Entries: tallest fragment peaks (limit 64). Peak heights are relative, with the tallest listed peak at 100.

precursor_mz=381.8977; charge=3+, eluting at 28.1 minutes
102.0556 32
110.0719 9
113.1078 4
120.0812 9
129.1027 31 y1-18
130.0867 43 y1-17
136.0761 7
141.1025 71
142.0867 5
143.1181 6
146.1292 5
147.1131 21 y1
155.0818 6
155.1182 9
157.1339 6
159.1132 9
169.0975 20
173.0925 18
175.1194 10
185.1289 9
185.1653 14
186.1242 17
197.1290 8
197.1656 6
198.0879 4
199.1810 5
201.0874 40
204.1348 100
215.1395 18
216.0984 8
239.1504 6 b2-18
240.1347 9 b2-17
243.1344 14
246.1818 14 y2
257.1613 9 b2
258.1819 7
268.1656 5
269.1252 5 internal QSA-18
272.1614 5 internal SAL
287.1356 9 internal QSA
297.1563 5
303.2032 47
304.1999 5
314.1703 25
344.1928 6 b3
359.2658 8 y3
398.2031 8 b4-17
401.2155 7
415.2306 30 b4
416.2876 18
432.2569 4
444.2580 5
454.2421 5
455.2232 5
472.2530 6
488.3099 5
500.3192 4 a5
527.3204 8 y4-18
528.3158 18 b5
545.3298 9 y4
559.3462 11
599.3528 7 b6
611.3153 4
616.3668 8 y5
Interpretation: KQSALAE(cam)LVK, 45% or KQSALAELVK(cam), 20% or none of these, 35%
Neutral mass: 1142.671 Da

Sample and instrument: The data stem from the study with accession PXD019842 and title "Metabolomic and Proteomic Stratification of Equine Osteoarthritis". Taxon: Equus caballus. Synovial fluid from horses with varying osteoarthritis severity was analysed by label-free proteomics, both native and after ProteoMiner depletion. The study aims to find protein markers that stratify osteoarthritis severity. Experimental condition: material: synovial fluid; extract: native (no depletion). Enzyme: trypsin. MS used: Q Exactive.